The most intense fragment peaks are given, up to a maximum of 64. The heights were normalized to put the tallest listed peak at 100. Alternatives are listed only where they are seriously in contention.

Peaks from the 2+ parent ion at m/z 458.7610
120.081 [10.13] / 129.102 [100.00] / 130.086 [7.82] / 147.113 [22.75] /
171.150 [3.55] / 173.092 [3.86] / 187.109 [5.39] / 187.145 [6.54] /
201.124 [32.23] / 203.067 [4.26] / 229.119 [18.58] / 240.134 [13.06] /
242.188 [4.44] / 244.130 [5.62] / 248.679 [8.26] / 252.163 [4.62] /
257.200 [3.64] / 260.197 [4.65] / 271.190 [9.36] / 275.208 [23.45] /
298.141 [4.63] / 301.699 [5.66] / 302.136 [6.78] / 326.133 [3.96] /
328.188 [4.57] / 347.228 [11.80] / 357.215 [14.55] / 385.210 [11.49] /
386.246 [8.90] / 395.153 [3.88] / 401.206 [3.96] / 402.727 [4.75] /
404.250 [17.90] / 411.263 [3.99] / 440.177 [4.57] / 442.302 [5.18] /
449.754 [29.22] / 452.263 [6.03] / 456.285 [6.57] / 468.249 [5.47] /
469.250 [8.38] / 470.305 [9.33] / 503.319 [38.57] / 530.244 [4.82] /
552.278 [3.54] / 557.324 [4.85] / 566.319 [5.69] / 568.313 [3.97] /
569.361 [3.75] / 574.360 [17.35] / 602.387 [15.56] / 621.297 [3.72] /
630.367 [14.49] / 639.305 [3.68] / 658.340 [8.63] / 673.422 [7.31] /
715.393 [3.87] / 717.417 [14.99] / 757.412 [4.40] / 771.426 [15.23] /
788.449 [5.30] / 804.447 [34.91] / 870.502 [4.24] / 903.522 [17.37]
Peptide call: QDVNISIK
Certainty: 99%
Also possible: -
Formula: C39H69N11O14
Monoisotopic mass: 915.5025 Da
Precursor error: +5.3 ppm
Share of listed intensity explained: 35%
Bonds covered: 6 of 7
Species: Methanococcus maripaludis
Precursor neutral mass: 915.507 Da
Ion assignments: y1-H2O (129.102), y1-NH3 (130.086), y1 (147.113), y2 (260.197), b3-NH3 (326.133), y3 (347.228), b4-NH3 (440.177), y4-H2O (442.302), prec-H2O(2+) (449.754), b5-H2O (552.278), y5-NH3 (557.324), y5 (574.360), b6-H2O (639.305), y6 (673.422), y7-NH3 (771.426), y7 (788.449)
Apparently also in the isolation window: IKDIVSDVVEKK (3+, m/z 458.28): b2 (242.188), y2 (275.208), b3 (357.215), y3 (404.250), y4 (503.319), b5 (569.361), y5 (602.387), y6 (717.417), y7 (804.447)

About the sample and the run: Species in the dataset: Nitratidesulfovibrio vulgaris str. Hildenborough and Methanococcus maripaludis S2. Recorded for this sample: treatment: monoculture; material: whole cells; medium: CCMA medium, anaerobic, 37 °C; time: stationary phase. Digest: trypsin. The instrument in this experiment was Orbitrap Exploris 480; ions were fragmented by HCD.